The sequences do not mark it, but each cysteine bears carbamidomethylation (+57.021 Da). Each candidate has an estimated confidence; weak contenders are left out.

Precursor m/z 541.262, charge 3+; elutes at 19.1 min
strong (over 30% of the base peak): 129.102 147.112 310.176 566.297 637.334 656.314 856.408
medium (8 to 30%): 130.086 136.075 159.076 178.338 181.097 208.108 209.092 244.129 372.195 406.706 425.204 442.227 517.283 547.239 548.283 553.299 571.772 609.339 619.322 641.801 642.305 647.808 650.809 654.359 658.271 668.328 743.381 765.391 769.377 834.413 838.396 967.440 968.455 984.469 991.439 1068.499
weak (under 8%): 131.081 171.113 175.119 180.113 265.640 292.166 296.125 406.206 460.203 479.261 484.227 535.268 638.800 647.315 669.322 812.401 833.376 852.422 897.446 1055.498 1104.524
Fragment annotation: 147.112 (y1), 310.176 (y2), 425.204 (y3), 553.299 (y4), 668.328 (y5), 769.377 (y6), 856.408 (y7), 984.469 (y8), 1055.498 (y9), 571.772 (y10 2+), 650.809 (y12 2+), 209.092 (b2), 129.102 (y1-H2O), 130.086 (y1-NH3), 292.166 (y2-H2O), 838.396 (y7-H2O), 967.440 (y8-NH3), 484.227 (y8-NH3 2+), 641.801 (y12-H2O 2+), 647.808 (b13-H2O 2+), 181.097 (a2), 535.268 (parent-H2O 3+), 131.081 (GT-CO internal), 159.076 (GT internal), 171.113 (IG internal), 244.129 (DK internal), 460.203 (TDKD internal), 136.075 (Y immonium), 642.305 (y12-H2O 2+ isotope)
Interpretation: [Gln->pyro-Glu]-QPIGTSAQSTDKDYK [firm, 99%]
Elemental formula: C69H108N18O27 | Intensity explained: 53%

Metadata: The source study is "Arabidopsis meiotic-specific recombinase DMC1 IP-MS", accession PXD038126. organism=Arabidopsis thaliana. The study searched for regulators of the meiotic recombinase DMC1 stability in Arabidopsis by anti-FLAG immunoprecipitation-mass spectrometry of DMC1-FLAG transgenic plants, with empty-vector (FLAG) plants used to remove background interactors. Candidate interactors were analysed for GO enrichment and DMC1 ubiquitination sites were mapped. Sample details: treatment: anti-FLAG immunoprecipitation. The proteins were cleaved with trypsin. Note that the data were acquired on Orbitrap Fusion Lumos with HCD fragmentation.